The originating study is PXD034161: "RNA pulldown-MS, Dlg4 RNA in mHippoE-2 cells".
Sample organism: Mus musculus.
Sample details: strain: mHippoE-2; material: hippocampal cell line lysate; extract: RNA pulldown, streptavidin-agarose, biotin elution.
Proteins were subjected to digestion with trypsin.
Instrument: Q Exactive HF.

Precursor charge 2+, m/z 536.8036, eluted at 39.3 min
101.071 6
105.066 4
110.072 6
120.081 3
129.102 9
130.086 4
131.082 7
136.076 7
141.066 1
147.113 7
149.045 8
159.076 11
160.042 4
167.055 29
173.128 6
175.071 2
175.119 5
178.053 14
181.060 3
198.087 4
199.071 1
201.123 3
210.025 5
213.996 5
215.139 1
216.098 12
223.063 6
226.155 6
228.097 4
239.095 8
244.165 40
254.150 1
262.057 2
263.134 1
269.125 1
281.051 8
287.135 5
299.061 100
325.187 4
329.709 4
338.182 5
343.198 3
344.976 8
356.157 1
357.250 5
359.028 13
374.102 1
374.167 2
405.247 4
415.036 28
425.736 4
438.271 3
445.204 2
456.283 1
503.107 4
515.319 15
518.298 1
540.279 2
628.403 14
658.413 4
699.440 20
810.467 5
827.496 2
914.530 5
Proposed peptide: ASSQALGTIPK
Conf.: 0.99
PTMs: none
Monoisotopic mass: 1071.5924 Da
Error: +0.2 ppm
Explained intensity: 35%
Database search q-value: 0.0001
From protein: Microspherule protein 1 (Mcrs1, Q99L90)
Protein positions: 34-44
Measured neutral mass: 1071.593 Da
Order taken from the database: A1-S2, G7-T8
Annotated peaks: y2+ 244.165, y7+ 699.440, y5+ 515.319, y6+ 628.403, b2+ 159.076, y1-H2O+ 129.102, a2+ 131.082, y1+ 147.113, y2-H2O+ 226.155, imm. Q 101.071, y9+ 914.530, y3+ 357.250, internal-SQA 287.135, y8-NH3+ 810.467, b3-H2O+ 228.097, y1-NH3+ 130.086, y8-H2O++ 405.247, internal-ALGT 343.198, y8+ 827.496, b6-H2O+ 540.279, b5+ 445.204, b4+ 374.167, internal-SQA-H2O 269.125, b4-H2O+ 356.157, b2-H2O+ 141.066